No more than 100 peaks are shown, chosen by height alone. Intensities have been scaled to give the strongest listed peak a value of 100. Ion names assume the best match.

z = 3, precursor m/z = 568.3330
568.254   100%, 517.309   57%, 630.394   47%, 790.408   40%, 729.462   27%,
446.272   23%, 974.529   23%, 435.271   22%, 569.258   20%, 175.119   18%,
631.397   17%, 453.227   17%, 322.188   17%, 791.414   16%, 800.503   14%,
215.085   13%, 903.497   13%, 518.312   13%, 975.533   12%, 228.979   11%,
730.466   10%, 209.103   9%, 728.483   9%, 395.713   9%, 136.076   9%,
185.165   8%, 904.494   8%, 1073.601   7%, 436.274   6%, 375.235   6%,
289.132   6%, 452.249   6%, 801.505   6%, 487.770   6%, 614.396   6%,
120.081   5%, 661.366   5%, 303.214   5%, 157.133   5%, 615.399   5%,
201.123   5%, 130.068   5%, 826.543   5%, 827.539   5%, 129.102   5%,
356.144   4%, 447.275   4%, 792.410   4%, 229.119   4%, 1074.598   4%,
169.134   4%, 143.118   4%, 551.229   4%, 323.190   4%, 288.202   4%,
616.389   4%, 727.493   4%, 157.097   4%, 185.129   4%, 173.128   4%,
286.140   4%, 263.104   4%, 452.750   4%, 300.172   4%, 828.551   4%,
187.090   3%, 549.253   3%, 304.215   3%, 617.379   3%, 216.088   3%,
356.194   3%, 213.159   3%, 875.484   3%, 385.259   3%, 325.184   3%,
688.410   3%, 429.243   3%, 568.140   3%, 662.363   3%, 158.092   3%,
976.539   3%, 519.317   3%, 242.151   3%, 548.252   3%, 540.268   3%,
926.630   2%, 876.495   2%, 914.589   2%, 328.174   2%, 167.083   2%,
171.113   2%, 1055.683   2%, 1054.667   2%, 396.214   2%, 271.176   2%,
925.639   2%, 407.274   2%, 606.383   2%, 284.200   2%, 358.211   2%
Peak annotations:
175.119 → y1 +R
288.202 → y2 +I
375.235 → y3 +S
446.272 → y4 +A
517.309 → y5 +A
630.394 → y6 +I
729.462 → y7 +V
800.503 → y8 +A
209.103 → b2 +AH
322.188 → b3 +I
435.271 → b4 +L
661.366 → b6 +PE
790.408 → b7 +E
395.713 → b7 2+
903.497 → b8 +L
452.249 → b8 2+
974.529 → b9 +A
487.770 → b9 2+
1073.601 → b10 +V
158.092 → y1-NH3
271.176 → y2-NH3
358.211 → y3-NH3
429.243 → y4-NH3
407.274 → a4
143.118 → internal-AV-CO
157.133 → internal-LA-CO
171.113 → internal-AV
173.128 → internal-SI-CO
185.129 → internal-LA
185.165 → internal-VI-CO
201.123 → internal-SI
213.159 → internal-VI
356.144 → internal-PEE
540.268 → internal-PEELA
323.190 → b3 iso1
396.214 → b7 2+ iso1
436.274 → b4 iso1
447.275 → y4 iso1
452.750 → b8 2+ iso1
518.312 → y5 iso1
519.317 → y5 iso2
631.397 → y6 iso1
730.466 → y7 iso1
791.414 → b7 iso1
792.410 → b7 iso2
801.505 → y8 iso1
904.494 → b8 iso1
975.533 → b9 iso1
976.539 → b9 iso2
1074.598 → b10 iso1
First choice: AHILPEELAVIAASIR
P(correct): 0.99
Other candidates: nothing close
Elemental formula: C77H131N21O22
Calculated monoisotopic mass: 1701.9778 Da
Share of listed intensity explained: 61%
Cleavages seen: 13 of 15

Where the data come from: Experimental condition: organism: Metallosphaera javensis; material: whole cells; treatment: none (host monoculture). Protease: trypsin. Note that the data were acquired on Orbitrap Exploris 480 with HCD fragmentation.